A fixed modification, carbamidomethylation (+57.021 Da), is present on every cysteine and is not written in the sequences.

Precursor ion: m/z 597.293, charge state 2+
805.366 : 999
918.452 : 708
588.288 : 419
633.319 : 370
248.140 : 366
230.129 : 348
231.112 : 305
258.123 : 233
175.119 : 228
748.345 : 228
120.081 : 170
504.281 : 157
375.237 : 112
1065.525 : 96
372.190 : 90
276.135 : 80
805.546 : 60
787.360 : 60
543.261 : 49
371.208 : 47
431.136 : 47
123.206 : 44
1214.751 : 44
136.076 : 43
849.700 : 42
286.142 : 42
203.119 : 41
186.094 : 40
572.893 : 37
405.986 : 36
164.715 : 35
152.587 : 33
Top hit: QFLGDEETVR, probability 99%
Elemental formula: C51H80N14O19
Specificity: one end was not made by the enzyme
Annotated peaks: 120.081 (imm F); 175.119 (y1); 248.140 (a2); 258.123 (b2-18); 276.135 (b2); 286.142 (int(LGD)); 371.208 (b3-18); 372.190 (b3-17); 375.237 (y3); 504.281 (y4); 543.261 (b5-18); 588.288 (p-18^2); 633.319 (y5); 748.345 (y6); 787.360 (y7-18); 805.366 (y7); 918.452 (y8); 1065.525 (y9)

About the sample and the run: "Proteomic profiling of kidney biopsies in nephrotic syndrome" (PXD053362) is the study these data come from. The sample was sourced from Homo sapiens. Kidney biopsies from children and adults with idiopathic nephrotic syndrome, classified as minimal change disease or focal segmental glomerulosclerosis across three age groups, were laser-microdissected into glomeruli and tubulointerstitium and analysed by label-free proteomics. The aim was to find proteomic patterns related to histological pattern and age. The enzyme used for digestion was trypsin. Fragmentation by HCD; spectra measured on Orbitrap Exploris 480.